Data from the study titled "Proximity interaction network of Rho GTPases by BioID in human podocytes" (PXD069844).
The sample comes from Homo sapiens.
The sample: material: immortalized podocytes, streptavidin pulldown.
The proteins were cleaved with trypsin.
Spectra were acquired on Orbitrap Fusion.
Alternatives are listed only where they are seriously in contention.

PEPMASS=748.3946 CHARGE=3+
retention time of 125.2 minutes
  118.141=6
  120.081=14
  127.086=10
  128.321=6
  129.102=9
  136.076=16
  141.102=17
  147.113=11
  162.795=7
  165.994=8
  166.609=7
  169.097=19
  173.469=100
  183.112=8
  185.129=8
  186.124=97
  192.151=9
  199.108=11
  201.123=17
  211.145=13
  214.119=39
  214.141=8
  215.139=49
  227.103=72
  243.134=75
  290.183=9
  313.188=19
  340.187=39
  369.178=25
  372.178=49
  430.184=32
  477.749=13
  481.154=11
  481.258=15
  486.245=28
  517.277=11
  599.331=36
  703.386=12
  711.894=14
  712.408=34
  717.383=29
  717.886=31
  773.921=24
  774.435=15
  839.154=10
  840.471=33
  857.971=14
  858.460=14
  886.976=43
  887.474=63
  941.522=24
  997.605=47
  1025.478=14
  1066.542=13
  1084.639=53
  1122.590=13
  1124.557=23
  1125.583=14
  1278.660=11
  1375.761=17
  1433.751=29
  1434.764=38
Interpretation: IEEVPELPLVVEDK[+58.0055]VEGYK
How sure: 35%
Alternative assignments: something unlisted (prob. 65%)
Fragment matches:
147.113 → y1
1025.478 → y8
1124.557 → y9
1433.751 → y12
717.383 → y12^2
773.921 → y13^2
886.976 → y15^2
243.134 → b2
372.178 → b3
129.102 → y1-18
215.139 → a2
340.187 → internal-PEL
136.076 → Imm-Y
717.886 → y12^2 isotope
887.474 → y15^2 isotope
1434.764 → y12 isotope